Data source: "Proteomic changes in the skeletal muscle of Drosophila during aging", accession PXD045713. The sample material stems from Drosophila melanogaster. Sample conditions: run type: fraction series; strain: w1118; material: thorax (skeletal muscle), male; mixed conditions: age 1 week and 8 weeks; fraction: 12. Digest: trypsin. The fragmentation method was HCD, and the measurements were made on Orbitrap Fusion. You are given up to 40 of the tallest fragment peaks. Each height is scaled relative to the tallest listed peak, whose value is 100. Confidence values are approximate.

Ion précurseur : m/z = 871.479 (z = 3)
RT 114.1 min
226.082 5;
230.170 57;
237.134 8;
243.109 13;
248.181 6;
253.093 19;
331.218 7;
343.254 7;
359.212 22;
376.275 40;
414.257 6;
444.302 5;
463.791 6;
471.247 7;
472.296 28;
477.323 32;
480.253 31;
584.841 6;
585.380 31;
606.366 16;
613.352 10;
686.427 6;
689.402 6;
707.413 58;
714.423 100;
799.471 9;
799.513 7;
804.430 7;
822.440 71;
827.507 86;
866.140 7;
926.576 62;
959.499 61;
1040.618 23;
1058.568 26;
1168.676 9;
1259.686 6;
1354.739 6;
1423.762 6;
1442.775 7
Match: [TMT6plex]-ELIEIVNQGESIVHDTETK[TMT6plex] (prob. 0.99)
Formula: C108[13C]8H192N26[15N]2O39
Matched intensity: 92%
Bonds covered: 16 of 18
Source protein: Heat shock 70 kDa protein cognate 5 (Hsc70-5, P29845)
Location: 577-595
Taxon: Drosophila melanogaster
Measured neutral mass: 2611.415 Da
Order not shown by the fragments: G9-E10, S11-I12
Ions assigned: tag ion 230.170, internal VH 237.134, internal NQ 243.109, internal HD 253.093, a1 331.218, b1 359.212, y1 376.275, a2 444.302, y6-18^2 471.247, b2 472.296, y2 477.323, y6^2 480.253, b3 585.380, y3 606.366, a4 686.427, y4-18 689.402, y4 707.413, b4 714.423, a5 799.513, y5-18 804.430, y5 822.440, b5 827.507, b6 926.576, y6 959.499, b7 1040.618, y7 1058.568, b8 1168.676, b10 1354.739, b11-18 1423.762